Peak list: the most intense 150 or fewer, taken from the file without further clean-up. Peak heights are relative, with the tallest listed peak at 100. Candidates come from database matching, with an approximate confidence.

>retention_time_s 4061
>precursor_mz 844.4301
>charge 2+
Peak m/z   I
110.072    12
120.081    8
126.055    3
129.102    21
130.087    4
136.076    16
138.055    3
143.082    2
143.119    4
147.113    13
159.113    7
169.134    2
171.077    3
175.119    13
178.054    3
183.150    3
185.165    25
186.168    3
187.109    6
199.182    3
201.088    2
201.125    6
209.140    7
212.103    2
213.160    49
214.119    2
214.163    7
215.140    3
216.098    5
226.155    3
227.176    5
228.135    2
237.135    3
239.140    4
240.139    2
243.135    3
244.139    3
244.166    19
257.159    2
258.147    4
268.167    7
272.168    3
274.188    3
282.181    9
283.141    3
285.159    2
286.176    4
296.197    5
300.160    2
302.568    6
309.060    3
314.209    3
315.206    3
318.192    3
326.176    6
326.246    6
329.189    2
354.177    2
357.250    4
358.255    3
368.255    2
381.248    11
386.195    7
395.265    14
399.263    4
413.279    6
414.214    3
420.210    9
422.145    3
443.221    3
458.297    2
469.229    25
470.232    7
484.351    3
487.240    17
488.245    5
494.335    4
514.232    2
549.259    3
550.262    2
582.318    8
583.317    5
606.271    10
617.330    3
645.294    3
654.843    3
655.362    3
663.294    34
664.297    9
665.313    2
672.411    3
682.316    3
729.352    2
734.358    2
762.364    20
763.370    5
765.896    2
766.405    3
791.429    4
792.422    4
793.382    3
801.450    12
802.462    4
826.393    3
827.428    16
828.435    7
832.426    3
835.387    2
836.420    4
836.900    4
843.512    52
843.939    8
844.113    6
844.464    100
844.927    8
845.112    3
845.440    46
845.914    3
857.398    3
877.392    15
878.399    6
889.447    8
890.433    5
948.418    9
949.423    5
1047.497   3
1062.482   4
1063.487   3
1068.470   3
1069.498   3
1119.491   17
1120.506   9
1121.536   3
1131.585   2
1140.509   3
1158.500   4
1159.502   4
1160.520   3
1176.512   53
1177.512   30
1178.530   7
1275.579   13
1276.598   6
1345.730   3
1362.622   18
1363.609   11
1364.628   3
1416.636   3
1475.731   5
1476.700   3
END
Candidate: VLLSVGGNADVGGEGSEK
Confidence: 99%
Modified residues: none; Molecular formula: C70H118N20O28; Calculated mass: 1686.8424 Da; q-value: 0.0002; Protein: GH18 domain-containing protein (GEV33_010561, A0A8J6HD61); Protein's organism: Tenebrio molitor; Neutral mass: 1686.846 Da
Fragment matches: 129.10 (y1-H2O), 130.09 (y1-NH3), 147.11 (y1), 159.11 (internal-SV-CO), 185.17 (a2), 186.17 (a2 isotope), 187.11 (internal-SV), 199.18 (internal-LL-CO), 201.13 (internal-LS), 213.16 (b2), 214.12 (internal-VGG), 214.16 (b2 isotope), 227.18 (internal-LL), 258.15 (y2-H2O), 296.20 (internal-LLS-H2O), 314.21 (internal-LLS), 326.25 (b3), 395.27 (b4-H2O), 413.28 (b4), 420.21 (y4), 494.34 (b5-H2O), 549.26 (y5), 550.26 (y5 isotope), 606.27 (y6), 645.29 (y7-H2O), 663.29 (y7), 664.30 (y7 isotope), 729.35 (y16-H2O++), 762.36 (y8), 763.37 (y8 isotope), 877.39 (y9), 878.40 (y9 isotope), 948.42 (y10), 949.42 (y10 isotope), 1062.48 (y11), 1063.49 (y11 isotope), 1119.49 (y12), 1158.50 (y13-H2O), 1159.50 (y13-H2O isotope), 1176.51 (y13), 1177.51 (y13 isotope), 1275.58 (y14), 1362.62 (y15)

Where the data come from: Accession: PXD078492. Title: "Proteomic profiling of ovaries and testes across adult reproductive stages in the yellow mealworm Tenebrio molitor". Biological source: Tenebrio molitor. Recorded for this sample: material: ovary; time: 1 days post-eclosion. The digestion used trypsin. Recorded with HCD fragmentation (instrument: Q Exactive HF).